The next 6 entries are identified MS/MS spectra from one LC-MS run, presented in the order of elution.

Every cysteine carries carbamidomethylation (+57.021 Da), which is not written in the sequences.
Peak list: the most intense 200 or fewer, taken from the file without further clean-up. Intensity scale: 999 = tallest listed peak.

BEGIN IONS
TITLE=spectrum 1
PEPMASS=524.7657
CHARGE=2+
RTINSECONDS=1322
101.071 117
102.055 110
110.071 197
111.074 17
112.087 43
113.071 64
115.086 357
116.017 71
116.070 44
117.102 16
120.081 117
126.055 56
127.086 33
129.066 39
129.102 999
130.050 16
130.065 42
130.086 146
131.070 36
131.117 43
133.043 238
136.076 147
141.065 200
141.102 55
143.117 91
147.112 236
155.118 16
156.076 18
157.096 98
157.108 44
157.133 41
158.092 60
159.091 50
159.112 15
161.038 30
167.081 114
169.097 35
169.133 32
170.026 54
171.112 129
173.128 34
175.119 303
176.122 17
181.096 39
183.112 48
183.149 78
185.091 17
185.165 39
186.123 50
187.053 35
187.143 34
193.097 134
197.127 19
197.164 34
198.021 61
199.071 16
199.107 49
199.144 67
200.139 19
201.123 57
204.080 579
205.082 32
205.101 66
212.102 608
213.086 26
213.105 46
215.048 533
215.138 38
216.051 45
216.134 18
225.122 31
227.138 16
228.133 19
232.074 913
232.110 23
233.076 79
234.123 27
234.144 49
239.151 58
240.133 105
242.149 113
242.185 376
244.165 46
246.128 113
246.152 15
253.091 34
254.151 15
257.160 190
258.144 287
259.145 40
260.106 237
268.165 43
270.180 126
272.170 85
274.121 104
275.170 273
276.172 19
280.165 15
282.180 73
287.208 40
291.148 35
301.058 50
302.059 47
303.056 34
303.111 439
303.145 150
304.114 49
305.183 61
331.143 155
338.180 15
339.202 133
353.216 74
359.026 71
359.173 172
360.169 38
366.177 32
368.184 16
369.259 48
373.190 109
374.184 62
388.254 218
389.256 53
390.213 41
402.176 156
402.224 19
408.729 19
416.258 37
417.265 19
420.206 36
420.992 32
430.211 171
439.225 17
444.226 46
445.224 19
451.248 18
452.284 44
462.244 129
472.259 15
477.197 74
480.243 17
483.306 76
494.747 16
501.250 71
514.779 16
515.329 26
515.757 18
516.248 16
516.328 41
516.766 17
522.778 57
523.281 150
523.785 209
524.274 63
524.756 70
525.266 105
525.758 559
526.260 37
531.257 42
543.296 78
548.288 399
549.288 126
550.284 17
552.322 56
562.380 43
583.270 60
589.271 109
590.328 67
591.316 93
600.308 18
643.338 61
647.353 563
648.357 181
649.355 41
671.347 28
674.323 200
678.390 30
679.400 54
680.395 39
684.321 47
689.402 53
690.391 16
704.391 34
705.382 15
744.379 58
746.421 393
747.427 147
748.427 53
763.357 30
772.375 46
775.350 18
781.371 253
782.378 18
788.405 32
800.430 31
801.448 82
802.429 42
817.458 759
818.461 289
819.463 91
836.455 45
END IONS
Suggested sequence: ACAVVCIQK [99%]
Error: -3.5 ppm; Share of listed intensity explained: 45%; Taxon: Homo sapiens
Identified fragments:
imm Q: 101.071
y1-H2O: 129.102
y1-NH3: 130.086
imm C(cam): 133.043
y1: 147.112
a2: 204.080
a2 M+1: 205.082
b2: 232.074
b2 M+1: 233.076
y2-H2O: 257.160
y2-NH3: 258.144
y2-NH3 M+1: 259.145
internal-AVV: 270.180
y2: 275.170
y2 M+1: 276.172
b3: 303.111
b3 M+1: 304.114
internal-CAV: 331.143
internal-VVC: 359.173
internal-VCI: 373.190
a4: 374.184
y3: 388.254
y3 M+1: 389.256
b4: 402.176
internal-CAVV: 430.211
internal-VVCI: 472.259
b5: 501.250
p-H2O 2+: 515.757
p-NH3 2+: 516.248
y4-NH3: 531.257
y4: 548.288
y4 M+1: 549.288
y5: 647.353
y5 M+1: 648.357
y5 M+2: 649.355
y6: 746.421
y6 M+1: 747.427
y6 M+2: 748.427
y7-NH3: 800.430
y7: 817.458
y7 M+1: 818.461
y7 M+2: 819.463

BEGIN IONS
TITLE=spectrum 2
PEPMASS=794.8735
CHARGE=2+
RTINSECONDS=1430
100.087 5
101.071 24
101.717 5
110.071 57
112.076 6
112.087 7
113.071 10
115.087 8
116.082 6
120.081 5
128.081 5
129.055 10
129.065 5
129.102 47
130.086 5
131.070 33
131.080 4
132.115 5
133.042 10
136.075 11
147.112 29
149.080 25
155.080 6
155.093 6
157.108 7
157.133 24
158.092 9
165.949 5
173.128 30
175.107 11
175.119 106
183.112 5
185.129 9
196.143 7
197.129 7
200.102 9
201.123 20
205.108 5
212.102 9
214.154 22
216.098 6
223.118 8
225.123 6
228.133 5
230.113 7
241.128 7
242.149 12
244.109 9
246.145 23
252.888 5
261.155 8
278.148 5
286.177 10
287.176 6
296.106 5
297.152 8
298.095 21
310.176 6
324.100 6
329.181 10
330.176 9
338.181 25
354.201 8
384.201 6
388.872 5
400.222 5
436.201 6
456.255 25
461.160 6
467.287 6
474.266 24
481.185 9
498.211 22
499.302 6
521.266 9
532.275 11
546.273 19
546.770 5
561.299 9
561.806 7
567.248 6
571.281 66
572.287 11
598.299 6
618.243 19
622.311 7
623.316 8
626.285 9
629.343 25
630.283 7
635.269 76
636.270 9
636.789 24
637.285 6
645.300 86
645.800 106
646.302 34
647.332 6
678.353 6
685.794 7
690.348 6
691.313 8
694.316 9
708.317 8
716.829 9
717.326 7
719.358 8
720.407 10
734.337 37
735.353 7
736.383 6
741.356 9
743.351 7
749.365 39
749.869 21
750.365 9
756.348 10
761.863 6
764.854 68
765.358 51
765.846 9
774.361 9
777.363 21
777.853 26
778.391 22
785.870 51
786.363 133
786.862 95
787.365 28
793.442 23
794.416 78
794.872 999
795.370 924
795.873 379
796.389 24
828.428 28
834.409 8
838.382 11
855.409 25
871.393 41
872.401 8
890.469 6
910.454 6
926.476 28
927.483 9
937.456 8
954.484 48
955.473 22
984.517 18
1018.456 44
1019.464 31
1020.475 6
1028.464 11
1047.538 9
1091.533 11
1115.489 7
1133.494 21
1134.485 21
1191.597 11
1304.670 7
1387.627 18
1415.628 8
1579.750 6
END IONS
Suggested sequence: ALDRDFHVHCYR [99%]
Error: -2.5 ppm; Share of listed intensity explained: 73%; Taxon: Homo sapiens
Identified fragments:
imm H: 110.071
imm R-NH3: 112.087
imm F: 120.081
imm C(cam): 133.042
imm Y: 136.075
y1-H2O: 157.108
a2: 157.133
y1-NH3: 158.092
y1: 175.119
b2: 185.129
internal-CY-CO: 296.106
internal-HC: 298.095
internal-CY: 324.100
y2: 338.181
internal-FHV: 384.201
y6 2+: 436.201
b4: 456.255
internal-HCY: 461.160
y3-NH3: 481.185
y3: 498.211
b9 2+: 546.273
b9 2+ M+1: 546.770
y8 2+: 567.248
b5: 571.281
b5 M+1: 572.287
y4-NH3: 618.243
b10 2+: 626.285
y4: 635.269
y4 M+1: 636.270
y9-NH3 2+: 636.789
y9-NH3 2+ M+1: 637.285
y9 2+: 645.300
y9 2+ M+1: 645.800
y9 2+ M+2: 646.302
y5: 734.337
p-H2O 2+: 785.870
p-NH3 2+: 786.363
p-NH3 2+ M+1: 786.862
p-NH3 2+ M+2: 787.365
p 2+: 794.872
p 2+ M+1: 795.370
p 2+ M+2: 795.873
b7-NH3: 838.382
b7: 855.409
y6: 871.393
y6 M+1: 872.401
a8: 926.476
a8 M+1: 927.483
b8-NH3: 937.456
b8: 954.484
y7: 1018.456
y7 M+1: 1019.464
y7 M+2: 1020.475
b9: 1091.533
y8-H2O: 1115.489
y8: 1133.494

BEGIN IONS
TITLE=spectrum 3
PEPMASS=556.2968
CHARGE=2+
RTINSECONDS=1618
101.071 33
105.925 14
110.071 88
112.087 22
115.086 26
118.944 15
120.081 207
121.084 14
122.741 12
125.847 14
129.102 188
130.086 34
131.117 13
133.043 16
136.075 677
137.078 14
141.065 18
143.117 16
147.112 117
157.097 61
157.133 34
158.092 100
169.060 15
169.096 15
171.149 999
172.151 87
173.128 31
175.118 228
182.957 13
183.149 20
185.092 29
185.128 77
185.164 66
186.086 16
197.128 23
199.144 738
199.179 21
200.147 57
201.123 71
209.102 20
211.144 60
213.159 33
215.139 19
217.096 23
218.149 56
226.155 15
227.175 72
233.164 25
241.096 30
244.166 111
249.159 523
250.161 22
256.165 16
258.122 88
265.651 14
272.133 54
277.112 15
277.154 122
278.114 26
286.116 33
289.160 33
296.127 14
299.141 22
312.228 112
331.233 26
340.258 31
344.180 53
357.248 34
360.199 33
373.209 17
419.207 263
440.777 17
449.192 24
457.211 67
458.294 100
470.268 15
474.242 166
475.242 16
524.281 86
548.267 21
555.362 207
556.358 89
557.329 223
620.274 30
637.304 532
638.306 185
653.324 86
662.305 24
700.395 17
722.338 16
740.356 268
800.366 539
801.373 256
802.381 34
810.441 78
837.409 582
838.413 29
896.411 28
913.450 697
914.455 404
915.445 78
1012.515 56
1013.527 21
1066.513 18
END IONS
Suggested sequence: VVLYYNANR [99%]
Error: -2.8 ppm; Share of listed intensity explained: 56%; Taxon: Homo sapiens
Identified fragments:
imm R-NH3: 112.087
imm Y: 136.075
imm Y M+1: 137.078
y1-NH3: 158.092
a2: 171.149
a2 M+1: 172.151
y1: 175.118
internal-VL-CO: 185.164
internal-NA: 186.086
b2: 199.144
b2 M+1: 200.147
internal-VL: 213.159
y2-NH3: 272.133
internal-YN: 278.114
y2: 289.160
b3: 312.228
y3: 360.199
y4-NH3: 457.211
y4: 474.242
y4 M+1: 475.242
y5-NH3: 620.274
y5: 637.304
y5 M+1: 638.306
y6: 800.366
y6 M+1: 801.373
y6 M+2: 802.381
y7: 913.450
y7 M+1: 914.455
y8: 1012.515
y8 M+1: 1013.527
Probable second peptide in the scan: IYPSETFTR (2+), giving b2 277.154, y4 524.281, y5 653.324, y6 740.356, y7 837.409

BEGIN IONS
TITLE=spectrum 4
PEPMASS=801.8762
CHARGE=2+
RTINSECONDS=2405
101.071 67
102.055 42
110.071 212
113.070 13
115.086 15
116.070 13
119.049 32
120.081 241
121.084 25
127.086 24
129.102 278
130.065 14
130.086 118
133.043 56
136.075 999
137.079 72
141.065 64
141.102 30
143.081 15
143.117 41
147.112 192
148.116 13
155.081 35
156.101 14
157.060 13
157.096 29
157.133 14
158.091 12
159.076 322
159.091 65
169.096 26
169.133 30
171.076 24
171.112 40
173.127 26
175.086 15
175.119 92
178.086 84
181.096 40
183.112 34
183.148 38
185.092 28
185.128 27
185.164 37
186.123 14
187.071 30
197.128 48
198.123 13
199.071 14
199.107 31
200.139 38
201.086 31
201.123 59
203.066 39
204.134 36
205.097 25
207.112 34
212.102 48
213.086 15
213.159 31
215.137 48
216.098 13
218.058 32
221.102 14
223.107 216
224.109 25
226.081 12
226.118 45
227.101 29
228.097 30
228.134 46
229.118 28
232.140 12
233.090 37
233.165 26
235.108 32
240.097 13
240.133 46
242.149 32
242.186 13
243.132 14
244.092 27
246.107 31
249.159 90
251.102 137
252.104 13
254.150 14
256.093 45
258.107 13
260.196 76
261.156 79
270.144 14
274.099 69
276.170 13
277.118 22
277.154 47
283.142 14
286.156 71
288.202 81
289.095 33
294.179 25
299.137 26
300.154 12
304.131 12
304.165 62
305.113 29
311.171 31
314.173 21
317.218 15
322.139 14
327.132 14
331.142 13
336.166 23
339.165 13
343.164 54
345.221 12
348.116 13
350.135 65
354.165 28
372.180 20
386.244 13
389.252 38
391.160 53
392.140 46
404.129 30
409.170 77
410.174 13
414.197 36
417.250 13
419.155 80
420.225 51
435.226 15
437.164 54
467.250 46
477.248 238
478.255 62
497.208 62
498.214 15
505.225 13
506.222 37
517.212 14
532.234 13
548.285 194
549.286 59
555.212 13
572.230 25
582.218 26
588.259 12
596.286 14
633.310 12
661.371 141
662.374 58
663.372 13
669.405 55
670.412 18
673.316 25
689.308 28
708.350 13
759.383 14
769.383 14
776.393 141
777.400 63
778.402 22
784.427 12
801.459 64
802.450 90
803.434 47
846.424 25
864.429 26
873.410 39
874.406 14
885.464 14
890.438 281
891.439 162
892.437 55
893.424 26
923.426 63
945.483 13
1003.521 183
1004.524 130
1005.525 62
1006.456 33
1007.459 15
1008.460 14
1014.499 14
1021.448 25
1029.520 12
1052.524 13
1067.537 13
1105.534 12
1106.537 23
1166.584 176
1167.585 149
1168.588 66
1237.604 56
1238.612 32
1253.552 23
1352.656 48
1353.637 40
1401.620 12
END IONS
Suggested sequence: YSN[Deamidated]AYLNDLAGCIK [99%]
Error: -1.1 ppm; Share of listed intensity explained: 58%; Taxon: Homo sapiens
Identified fragments:
y1-H2O: 129.102
y1-NH3: 130.086
imm C(cam): 133.043
imm Y: 136.075
imm Y M+1: 137.079
y1: 147.112
y1 M+1: 148.116
internal-LA-CO: 157.133
internal-N[Deamidated]A-CO: 159.076
internal-LA: 185.128
internal-N[Deamidated]A: 187.071
internal-LN-CO: 200.139
internal-DL-CO: 201.123
internal-SN[Deamidated]: 203.066
internal-AY-CO: 207.112
internal-GC: 218.058
a2: 223.107
a2 M+1: 224.109
internal-LN: 228.134
internal-DL: 229.118
b2-H2O: 233.090
internal-AY: 235.108
internal-LAG: 242.149
y2-H2O: 242.186
internal-YL-CO: 249.159
b2: 251.102
b2 M+1: 252.104
y2: 260.196
internal-YL: 277.154
internal-AGC: 289.095
internal-DLA: 300.154
internal-GCI: 331.142
b3-H2O: 348.116
internal-N[Deamidated]AY: 350.135
a4: 409.170
a4 M+1: 410.174
internal-NDLA: 414.197
b4-H2O: 419.155
y3: 420.225
b4: 437.164
y4: 477.248
y4 M+1: 478.255
internal-YLND: 506.222
y5: 548.285
y5 M+1: 549.286
b5-H2O: 582.218
y6: 661.371
y6 M+1: 662.374
y6 M+2: 663.372
y7: 776.393
y7 M+1: 777.400
y7 M+2: 778.402
y8-NH3: 873.410
y8-NH3 M+1: 874.406
y8: 890.438
y8 M+1: 891.439
y8 M+2: 892.437
y9: 1003.521
y9 M+1: 1004.524
y9 M+2: 1005.525
y10: 1166.584
y10 M+1: 1167.585
y10 M+2: 1168.588
y12: 1352.656

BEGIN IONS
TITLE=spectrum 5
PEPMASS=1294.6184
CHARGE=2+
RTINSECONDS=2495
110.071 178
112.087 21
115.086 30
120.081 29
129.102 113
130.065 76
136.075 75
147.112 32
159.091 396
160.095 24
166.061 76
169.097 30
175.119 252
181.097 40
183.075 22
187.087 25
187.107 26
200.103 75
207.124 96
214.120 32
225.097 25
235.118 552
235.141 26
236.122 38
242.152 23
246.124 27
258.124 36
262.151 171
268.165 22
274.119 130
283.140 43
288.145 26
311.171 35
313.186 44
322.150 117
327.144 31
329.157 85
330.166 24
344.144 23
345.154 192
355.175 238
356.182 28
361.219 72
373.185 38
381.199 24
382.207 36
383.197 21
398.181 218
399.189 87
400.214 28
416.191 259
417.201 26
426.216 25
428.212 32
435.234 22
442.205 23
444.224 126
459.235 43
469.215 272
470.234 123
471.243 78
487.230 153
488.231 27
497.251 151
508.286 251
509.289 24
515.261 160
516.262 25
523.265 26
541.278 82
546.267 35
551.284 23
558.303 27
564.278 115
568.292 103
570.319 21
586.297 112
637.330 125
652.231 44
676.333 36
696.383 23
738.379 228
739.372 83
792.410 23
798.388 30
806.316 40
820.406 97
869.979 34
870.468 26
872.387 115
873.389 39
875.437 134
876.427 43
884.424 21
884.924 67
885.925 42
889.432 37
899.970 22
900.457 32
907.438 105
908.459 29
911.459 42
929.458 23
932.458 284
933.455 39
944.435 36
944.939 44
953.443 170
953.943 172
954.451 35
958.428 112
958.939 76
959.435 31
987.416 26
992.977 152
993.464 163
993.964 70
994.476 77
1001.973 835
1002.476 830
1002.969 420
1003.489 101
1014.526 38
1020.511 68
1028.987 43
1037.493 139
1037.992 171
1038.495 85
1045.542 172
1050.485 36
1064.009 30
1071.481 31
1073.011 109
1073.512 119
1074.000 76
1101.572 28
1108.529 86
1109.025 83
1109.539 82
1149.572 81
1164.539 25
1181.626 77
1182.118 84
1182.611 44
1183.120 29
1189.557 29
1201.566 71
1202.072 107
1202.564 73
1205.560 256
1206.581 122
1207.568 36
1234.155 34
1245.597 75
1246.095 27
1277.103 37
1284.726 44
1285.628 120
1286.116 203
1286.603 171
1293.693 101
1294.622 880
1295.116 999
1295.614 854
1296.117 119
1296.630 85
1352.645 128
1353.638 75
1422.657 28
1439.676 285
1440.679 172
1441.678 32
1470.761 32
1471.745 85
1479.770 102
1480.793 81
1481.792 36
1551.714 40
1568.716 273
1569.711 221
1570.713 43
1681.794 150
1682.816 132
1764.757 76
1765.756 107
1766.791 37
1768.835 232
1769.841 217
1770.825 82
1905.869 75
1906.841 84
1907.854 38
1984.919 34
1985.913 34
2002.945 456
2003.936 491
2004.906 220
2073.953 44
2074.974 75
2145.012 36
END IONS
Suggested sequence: VSWAAAPHSIESFCLGHTEFVSR [99%]
Error: -2.1 ppm; Share of listed intensity explained: 72%; Taxon: Homo sapiens
Identified fragments:
imm H: 110.071
imm R-NH3: 112.087
imm F: 120.081
imm W: 159.091
imm W M+1: 160.095
b2-H2O: 169.097
y1: 175.119
b2: 187.107
internal-PH-CO: 207.124
internal-AAA: 214.120
internal-HS: 225.097
internal-PH: 235.118
internal-PH M+1: 236.122
internal-SW-CO: 246.124
internal-WA: 258.124
y2: 262.151
internal-SW: 274.119
internal-AAAP: 311.171
internal-PHS: 322.150
internal-SWA-H2O: 327.144
internal-SIE: 330.166
internal-SWA: 345.154
b3-H2O: 355.175
y3: 361.219
b3: 373.185
internal-SWAA: 416.191
b4-H2O: 426.216
internal-PHSI: 435.234
b4: 444.224
b5-H2O: 497.251
y4: 508.286
y4 M+1: 509.289
b5: 515.261
b5 M+1: 516.262
a6: 558.303
internal-PHSIE: 564.278
b6-H2O: 568.292
b6: 586.297
y5: 637.330
y6: 738.379
a8: 792.410
b8: 820.406
y7: 875.437
y15 2+: 884.924
b9-H2O: 889.432
b9: 907.438
y8: 932.458
y8 M+1: 933.455
y16-H2O 2+: 944.435
y16-H2O 2+ M+1: 944.939
y16 2+: 953.443
y16 2+ M+1: 953.943
y16 2+ M+2: 954.451
y17-H2O 2+: 992.977
y17-NH3 2+: 993.464
y17-NH3 2+ M+1: 993.964
y17 2+: 1001.973
y17 2+ M+1: 1002.476
y17 2+ M+2: 1002.969
b10: 1020.511
y18-NH3 2+: 1028.987
y18 2+: 1037.493
y18 2+ M+1: 1037.992
y18 2+ M+2: 1038.495
y9: 1045.542
y19-H2O 2+: 1064.009
y19 2+: 1073.011
y19 2+ M+1: 1073.512
y20 2+: 1108.529
y20 2+ M+1: 1109.025
b11: 1149.572
y21 2+: 1201.566
y21 2+ M+1: 1202.072
y21 2+ M+2: 1202.564
y10: 1205.560
b22 2+: 1207.568
p-H2O 2+: 1285.628
p 2+: 1294.622
p 2+ M+1: 1295.116
p 2+ M+2: 1295.614
p 2+ M+3: 1296.117
y11: 1352.645
y11 M+1: 1353.638
y12-NH3: 1422.657
y12: 1439.676
y12 M+1: 1440.679
y12 M+2: 1441.678
y13: 1568.716
y13 M+1: 1569.711
y13 M+2: 1570.713
y14: 1681.794
y15: 1768.835
y15 M+1: 1769.841
y16: 1905.869
y17-H2O: 1984.919
y17-H2O M+1: 1985.913
y17: 2002.945
y17 M+1: 2003.936
y18: 2073.953
y19: 2145.012

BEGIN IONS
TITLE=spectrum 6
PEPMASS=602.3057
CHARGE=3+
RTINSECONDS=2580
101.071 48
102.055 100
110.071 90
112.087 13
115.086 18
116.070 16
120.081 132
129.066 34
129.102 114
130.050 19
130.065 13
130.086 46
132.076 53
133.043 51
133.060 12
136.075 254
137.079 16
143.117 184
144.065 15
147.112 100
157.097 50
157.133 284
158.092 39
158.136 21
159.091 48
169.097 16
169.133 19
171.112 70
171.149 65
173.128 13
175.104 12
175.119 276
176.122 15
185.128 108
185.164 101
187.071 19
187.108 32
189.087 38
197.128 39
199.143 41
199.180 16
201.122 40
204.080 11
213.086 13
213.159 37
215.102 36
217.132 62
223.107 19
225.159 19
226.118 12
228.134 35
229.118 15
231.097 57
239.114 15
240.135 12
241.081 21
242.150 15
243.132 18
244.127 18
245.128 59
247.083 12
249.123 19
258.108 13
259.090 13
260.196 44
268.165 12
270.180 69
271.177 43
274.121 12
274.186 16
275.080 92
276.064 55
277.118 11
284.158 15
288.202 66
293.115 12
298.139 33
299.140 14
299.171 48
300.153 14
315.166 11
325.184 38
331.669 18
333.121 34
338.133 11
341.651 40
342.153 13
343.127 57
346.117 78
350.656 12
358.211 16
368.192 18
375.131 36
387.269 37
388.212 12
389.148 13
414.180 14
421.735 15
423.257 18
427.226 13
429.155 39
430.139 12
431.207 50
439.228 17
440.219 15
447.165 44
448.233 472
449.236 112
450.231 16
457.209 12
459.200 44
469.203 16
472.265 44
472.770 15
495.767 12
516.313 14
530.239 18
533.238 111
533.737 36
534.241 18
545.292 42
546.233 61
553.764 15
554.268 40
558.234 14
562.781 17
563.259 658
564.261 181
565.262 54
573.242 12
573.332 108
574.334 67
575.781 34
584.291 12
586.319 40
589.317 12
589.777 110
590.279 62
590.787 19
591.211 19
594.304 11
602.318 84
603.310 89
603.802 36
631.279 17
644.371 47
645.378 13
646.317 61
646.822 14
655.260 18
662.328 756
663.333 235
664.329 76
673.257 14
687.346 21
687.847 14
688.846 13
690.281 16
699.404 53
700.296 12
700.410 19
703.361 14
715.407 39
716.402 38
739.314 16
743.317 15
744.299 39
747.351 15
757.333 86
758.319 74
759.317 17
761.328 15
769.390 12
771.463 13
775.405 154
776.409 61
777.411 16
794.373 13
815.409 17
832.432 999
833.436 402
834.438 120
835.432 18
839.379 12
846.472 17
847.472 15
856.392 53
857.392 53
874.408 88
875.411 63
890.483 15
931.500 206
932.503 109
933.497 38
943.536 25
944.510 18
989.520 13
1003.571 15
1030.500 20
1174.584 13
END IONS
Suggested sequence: AINCATSGVVGLVN[Deamidated]CLR [99%]
Error: -1.0 ppm; Share of listed intensity explained: 65%; Taxon: Homo sapiens
Identified fragments:
imm R-NH3: 112.087
internal-GV-CO: 129.102
imm C(cam): 133.043
internal-GL-CO: 143.117
internal-GV: 157.097
a2: 157.133
y1-NH3: 158.092
a2 M+1: 158.136
internal-GL: 171.112
internal-VV-CO: 171.149
y1: 175.119
y1 M+1: 176.122
b2: 185.128
internal-LV-CO: 185.164
internal-VN[Deamidated]-CO: 187.108
internal-TS: 189.087
internal-VV: 199.143
internal-LV: 213.159
internal-VN[Deamidated]: 215.102
internal-SGV-H2O: 226.118
internal-IN: 228.134
internal-SGV: 244.127
internal-NC-CO: 247.083
internal-VGL: 270.180
a3: 271.177
internal-CL: 274.121
internal-NC: 275.080
internal-N[Deamidated]C: 276.064
y2: 288.202
b3: 299.171
y5 2+: 331.669
internal-CAT: 333.121
internal-NCA: 346.117
internal-VN[Deamidated]C: 375.131
y6 2+: 388.212
internal-N[Deamidated]CL: 389.148
y3-NH3: 431.207
internal-NCAT: 447.165
y3: 448.233
y3 M+1: 449.236
b4: 459.200
b5: 530.239
y4-NH3: 546.233
y4: 563.259
y4 M+1: 564.261
y4 M+2: 565.262
b6: 631.279
y5: 662.328
y5 M+1: 663.333
b8-H2O: 757.333
b8-NH3: 758.319
b8-NH3 M+1: 759.317
y6: 775.405
y6 M+1: 776.409
y6 M+2: 777.411
y7-NH3: 815.409
y7: 832.432
y7 M+1: 833.436
y7 M+2: 834.438
b9-H2O: 856.392
b9-H2O M+1: 857.392
b9: 874.408
b9 M+1: 875.411
y8: 931.500
y8 M+1: 932.503
b11: 1030.500

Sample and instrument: The sample analysed here came from Homo sapiens. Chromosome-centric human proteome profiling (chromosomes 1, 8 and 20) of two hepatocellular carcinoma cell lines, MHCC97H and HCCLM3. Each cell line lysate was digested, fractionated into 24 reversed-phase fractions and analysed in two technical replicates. Experimental condition: run type: fraction series; strain: MHCC97H; material: cells; health: hepatocellular carcinoma; method: Q Exactive, data-dependent LC-MS/MS. For these spectra the fragmentation method was HCD.